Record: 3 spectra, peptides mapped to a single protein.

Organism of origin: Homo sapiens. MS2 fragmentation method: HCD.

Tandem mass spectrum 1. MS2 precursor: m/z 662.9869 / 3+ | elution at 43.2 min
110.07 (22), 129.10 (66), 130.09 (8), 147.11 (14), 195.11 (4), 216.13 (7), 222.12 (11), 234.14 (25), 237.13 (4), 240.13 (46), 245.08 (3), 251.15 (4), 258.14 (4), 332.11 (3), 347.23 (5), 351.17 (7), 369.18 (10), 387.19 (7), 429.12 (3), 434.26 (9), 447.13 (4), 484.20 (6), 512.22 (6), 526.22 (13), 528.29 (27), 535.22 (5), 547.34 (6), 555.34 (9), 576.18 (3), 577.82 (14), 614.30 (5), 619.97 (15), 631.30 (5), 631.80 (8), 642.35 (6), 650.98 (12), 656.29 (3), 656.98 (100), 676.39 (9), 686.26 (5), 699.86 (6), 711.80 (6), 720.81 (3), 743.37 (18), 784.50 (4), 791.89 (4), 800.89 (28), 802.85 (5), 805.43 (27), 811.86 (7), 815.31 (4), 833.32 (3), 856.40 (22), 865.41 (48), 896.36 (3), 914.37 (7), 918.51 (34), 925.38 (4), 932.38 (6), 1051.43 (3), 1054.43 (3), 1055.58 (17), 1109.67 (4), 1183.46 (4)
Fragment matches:
  147.11 y1 +K
  234.14 y2 +S
  347.23 y3 +L
  434.26 y4 +S
  547.34 y5 +L
  676.39 y6 +E
  805.43 y7 +E
  918.51 y8 +L
  528.29 y9++ +H
  577.82 y10++ +V
  642.35 y11++ +E
  699.86 y12++ +D
  743.37 y13++ +S
  800.89 y14++ +D
  865.41 y15++ +E
  619.97 y16+++ +K
  258.14 b2 +EK
  387.19 b3 +E
  833.32 b7
  932.38 b8 +V
  535.22 b9++ +H
  656.29 b11++ +LE
  720.81 b12++ +E
  129.10 y1-H2O
  130.09 y1-NH3
  216.13 y2-H2O
  791.89 y14-H2O++
  856.40 y15-H2O++
  240.13 b2-H2O
  369.18 b3-H2O
  484.20 b4-H2O
  686.26 b6-H2O
  815.31 b7-H2O
  914.37 b8-H2O
  1051.43 b9-H2O
  526.22 b9-H2O++
  711.80 b12-H2O++
  811.86 b14-H2O++
  656.98 p-H2O+++
  237.13 int(VH)
  245.08 int(ED)
  251.15 int(HL)
  332.11 int(EDS)
  447.13 int(EDSD)
  110.07 Imm-H
Assignment: EKEDSDEVHLEELSLSK, 99%

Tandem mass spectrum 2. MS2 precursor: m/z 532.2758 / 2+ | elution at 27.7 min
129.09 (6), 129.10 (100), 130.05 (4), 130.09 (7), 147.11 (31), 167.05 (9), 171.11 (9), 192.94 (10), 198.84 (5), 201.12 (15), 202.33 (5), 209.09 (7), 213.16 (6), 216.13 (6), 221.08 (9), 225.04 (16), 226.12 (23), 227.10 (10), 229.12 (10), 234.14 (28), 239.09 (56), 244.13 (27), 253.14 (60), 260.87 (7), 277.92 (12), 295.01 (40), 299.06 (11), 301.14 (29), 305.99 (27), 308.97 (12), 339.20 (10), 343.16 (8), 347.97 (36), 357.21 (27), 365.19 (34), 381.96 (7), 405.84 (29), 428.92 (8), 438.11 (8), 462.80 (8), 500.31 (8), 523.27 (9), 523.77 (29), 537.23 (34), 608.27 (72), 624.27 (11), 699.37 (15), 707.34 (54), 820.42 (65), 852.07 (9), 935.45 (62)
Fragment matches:
  147.11 y1 +K
  234.14 y2 +S
  365.19 y3 +M
  537.23 y5 +GD
  608.27 y6 +A
  707.34 y7 +V
  820.42 y8 +I
  935.45 y9 +D
  244.13 b2 +KD
  357.21 b3 +I
  699.37 b7
  129.10 y1-H2O
  130.09 y1-NH3
  226.12 b2-H2O
  227.10 b2-NH3
  339.20 b3-H2O
  216.13 a2
  523.27 p-H2O++
  523.77 p-NH3++
  171.11 int(VA)
  201.12 int(DI-CO)
  213.16 int(IV)
  229.12 int(DI)
  343.16 int(VAGD)
Assignment: KDIVAGDMSK, 99%

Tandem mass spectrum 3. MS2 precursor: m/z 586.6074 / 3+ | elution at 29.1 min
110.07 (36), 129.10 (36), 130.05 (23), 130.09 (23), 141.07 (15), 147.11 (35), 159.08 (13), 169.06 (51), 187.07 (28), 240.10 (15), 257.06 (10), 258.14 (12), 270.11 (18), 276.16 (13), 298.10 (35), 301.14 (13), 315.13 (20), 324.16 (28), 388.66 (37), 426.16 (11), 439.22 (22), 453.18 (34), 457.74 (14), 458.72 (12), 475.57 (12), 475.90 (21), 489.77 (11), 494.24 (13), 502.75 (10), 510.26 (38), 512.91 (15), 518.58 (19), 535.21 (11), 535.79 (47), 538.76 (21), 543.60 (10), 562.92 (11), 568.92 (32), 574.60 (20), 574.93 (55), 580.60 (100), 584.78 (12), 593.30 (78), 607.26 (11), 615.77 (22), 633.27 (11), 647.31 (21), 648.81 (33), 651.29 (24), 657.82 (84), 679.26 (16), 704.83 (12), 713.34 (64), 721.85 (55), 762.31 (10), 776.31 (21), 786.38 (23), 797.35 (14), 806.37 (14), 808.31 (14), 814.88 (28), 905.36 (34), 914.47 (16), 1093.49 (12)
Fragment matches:
  147.11 y1 +K
  276.16 y2 +E
  439.22 y3 +Y
  510.26 y4 +A
  647.31 y5 +H
  324.16 y5++
  914.47 y8 +PGL
  457.74 y8++
  535.79 y9++ +R
  593.30 y10++ +D
  657.82 y11++ +E
  721.85 y12++ +Q
  786.38 y13++ +E
  814.88 y14++ +G
  543.60 y14+++
  187.07 b2 +EG
  129.10 y1-H2O
  130.09 y1-NH3
  258.14 y2-H2O
  648.81 y11-H2O++
  713.34 y12-NH3++
  169.06 b2-H2O
  298.10 b3-H2O
  426.16 b4-H2O
  1093.49 b10-H2O
  615.77 b11-H2O++
  651.29 b12-H2O++
  797.35 b14-H2O++
  159.08 a2
  580.60 p-H2O+++
  315.13 int(GEQ)
  110.07 Imm-H
Assignment: EGEQEDRPGLHAYEK, 99%

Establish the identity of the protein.
Lymphocyte-specific protein 1 (LSP1, P33241).

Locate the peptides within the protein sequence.
EGEQEDRPGLHAYEK (113-127), EKEDSDEVHLEELSLSK (126-142), KDIVAGDMSK (284-293).

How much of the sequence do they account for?
Covered residues: 40/339 (12%).